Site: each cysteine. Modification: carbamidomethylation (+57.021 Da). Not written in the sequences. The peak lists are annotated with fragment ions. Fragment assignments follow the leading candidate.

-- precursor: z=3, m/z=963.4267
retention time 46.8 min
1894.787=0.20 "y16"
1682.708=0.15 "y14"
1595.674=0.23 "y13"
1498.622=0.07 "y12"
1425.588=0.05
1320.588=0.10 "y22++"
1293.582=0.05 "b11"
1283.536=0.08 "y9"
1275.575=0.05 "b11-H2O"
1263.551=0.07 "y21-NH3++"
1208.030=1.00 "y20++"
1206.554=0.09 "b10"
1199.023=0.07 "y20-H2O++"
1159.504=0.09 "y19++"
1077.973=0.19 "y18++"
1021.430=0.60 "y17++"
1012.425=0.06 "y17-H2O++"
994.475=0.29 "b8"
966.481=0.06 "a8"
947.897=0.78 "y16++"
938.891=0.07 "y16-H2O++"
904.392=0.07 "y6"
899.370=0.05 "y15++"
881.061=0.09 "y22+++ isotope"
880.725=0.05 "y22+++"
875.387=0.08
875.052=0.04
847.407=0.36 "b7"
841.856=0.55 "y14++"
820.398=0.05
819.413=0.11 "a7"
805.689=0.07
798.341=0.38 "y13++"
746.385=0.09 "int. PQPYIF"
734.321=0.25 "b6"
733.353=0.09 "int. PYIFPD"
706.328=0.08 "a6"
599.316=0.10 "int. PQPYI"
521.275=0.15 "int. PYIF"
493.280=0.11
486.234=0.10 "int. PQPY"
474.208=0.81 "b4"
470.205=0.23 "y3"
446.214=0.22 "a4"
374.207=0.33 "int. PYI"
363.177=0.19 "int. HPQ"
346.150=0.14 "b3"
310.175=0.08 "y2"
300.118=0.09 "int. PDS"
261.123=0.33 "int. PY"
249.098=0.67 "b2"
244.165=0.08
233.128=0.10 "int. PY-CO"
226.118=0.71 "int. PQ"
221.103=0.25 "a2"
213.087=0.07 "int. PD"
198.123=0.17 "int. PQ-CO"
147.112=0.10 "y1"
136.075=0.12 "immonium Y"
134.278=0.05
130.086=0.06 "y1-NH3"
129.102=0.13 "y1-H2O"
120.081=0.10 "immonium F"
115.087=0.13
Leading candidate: [Gln->pyro-Glu]-QHPQPYIFPDSPGGTSYERYDCYK, 0.99
PTMs: cyclisation to pyroglutamate on the N-terminus
Chemical formula: C131H178N32O41S
Calculated monoisotopic mass: 2887.2548 Da
Share of listed intensity explained: 95%
Bond coverage: 16 of 23
Protein match: NADH dehydrogenase [ubiquinone] 1 beta subcomplex subunit 9 (NDUFB9, Q9Y6M9)
Position in protein: 75-98
Species: Homo sapiens
Order taken from the database: Q1-H2, G13-T15, S16-E18, R19-D21

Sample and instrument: The analysed material came from Homo sapiens. Recorded for this sample: material: right atrium biopsy; clinical group: mitral valve regurgitation; fraction: 3. Peptides were produced with trypsin as the protease. Mass spectrometer Q Exactive, fragmentation HCD.